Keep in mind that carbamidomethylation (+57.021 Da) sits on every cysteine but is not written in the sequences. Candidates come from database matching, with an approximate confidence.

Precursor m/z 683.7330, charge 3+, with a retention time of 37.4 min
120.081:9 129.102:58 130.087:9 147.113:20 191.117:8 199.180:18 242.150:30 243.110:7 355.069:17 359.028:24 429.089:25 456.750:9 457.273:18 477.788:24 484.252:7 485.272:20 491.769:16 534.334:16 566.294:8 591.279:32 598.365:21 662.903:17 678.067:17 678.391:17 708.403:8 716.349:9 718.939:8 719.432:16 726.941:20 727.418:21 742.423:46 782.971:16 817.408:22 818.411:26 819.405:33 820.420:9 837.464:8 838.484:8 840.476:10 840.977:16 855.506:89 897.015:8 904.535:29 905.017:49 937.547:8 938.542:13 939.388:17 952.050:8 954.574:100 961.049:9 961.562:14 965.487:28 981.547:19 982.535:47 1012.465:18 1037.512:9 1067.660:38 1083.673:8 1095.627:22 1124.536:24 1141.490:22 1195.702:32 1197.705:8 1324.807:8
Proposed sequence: KLQN(deam)QLQGAIVIERPNVK (good)
Molecular formula: C90H157N27O27
Share of listed intensity explained: 53%
Backbone bonds with an ion: 11 of 17
Species: Homo sapiens
Neutral mass: 2048.177 Da
Stretches of unproven order: L2-Q3, L6-Q7, G8-A9, E13-R14, P15-V17
Annotated peaks: 129.102: y1-H2O, 130.087: y1-NH3, 147.113: y1, 242.150: int LQ, 457.273: y4, 477.788: y8++, 485.272: b4, 491.769: b9++, 534.334: y9++, 598.365: y11++, 678.067: prec-NH3+++, 708.403: b6-H2O, 718.939: y13++, 742.423: y6, 782.971: y14++, 838.484: y7-NH3, 840.476: y15++, 840.977: y15++ isotope, 855.506: y7, 937.547: y8-NH3, 952.050: b17++, 954.574: y8, 961.049: y17++, 982.535: b9, 1067.660: y9, 1095.627: b10, 1195.702: y11

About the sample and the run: The specimen is from Homo sapiens. The proteins underwent trypsin digestion. Fragmentation technique: HCD.